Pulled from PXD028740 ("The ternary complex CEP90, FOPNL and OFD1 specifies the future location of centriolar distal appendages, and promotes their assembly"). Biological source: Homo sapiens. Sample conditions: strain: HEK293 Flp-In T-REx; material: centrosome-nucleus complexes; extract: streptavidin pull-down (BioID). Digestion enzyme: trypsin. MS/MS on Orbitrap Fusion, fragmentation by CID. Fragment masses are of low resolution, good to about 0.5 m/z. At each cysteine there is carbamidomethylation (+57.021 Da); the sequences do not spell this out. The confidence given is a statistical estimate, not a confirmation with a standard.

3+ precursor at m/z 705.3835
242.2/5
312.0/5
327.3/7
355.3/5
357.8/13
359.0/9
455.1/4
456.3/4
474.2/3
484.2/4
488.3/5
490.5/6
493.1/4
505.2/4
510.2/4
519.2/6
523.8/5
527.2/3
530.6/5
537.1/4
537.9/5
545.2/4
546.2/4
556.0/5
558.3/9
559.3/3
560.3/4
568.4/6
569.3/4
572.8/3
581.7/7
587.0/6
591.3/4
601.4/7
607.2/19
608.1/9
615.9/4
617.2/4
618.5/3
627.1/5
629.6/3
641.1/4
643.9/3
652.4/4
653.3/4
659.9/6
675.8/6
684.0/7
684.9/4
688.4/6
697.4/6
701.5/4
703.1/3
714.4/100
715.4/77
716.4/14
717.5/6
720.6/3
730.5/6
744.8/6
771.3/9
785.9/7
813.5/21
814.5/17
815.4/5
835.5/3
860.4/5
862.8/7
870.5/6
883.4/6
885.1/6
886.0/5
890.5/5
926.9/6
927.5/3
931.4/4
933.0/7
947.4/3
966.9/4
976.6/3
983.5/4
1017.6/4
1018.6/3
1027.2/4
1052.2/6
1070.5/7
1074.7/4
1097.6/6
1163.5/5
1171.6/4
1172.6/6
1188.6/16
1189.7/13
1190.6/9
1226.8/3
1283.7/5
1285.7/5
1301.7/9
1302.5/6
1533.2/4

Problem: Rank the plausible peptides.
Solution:
- LAGIFVEGTEGNLVPEEVIK (prob. 99%)

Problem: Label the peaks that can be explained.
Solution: 714.4 = y6, 813.5 = y7, 1188.6 = b12, 1189.7 = b12 M+1, 357.8 = y6++, 1301.7 = b13, 601.4 = b6, 1302.5 = b13 M+1, 1097.6 = y10, 730.5 = b7, 697.4 = y6-NH3, 488.3 = y4, 1283.7 = b13-H2O, 355.3 = b4, 484.2 = b5-H2O, 1017.6 = b10